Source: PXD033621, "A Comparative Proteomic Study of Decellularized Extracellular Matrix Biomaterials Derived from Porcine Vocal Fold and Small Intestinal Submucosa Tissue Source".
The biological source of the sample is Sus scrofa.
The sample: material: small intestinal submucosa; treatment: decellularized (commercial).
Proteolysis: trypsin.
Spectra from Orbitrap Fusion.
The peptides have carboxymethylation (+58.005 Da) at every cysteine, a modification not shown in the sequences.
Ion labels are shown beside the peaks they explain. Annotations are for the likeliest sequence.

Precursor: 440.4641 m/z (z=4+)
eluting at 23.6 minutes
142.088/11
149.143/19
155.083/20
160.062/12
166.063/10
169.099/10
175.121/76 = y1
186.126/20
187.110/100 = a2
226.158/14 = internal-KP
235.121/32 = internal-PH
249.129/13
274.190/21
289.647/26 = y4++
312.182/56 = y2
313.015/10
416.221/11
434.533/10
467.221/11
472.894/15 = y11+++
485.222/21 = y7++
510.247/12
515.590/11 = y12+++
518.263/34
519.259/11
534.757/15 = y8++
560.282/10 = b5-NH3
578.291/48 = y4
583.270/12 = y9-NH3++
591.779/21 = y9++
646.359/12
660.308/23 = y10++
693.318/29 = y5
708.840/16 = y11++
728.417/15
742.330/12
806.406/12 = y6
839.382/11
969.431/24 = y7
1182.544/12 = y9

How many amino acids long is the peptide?
The peptide is 14 residues long.

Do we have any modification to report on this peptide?
Yes, as follows: dioxidation on M8.

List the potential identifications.
DVKPHNVM(diox)IDHEHR [fairly confident, 90%]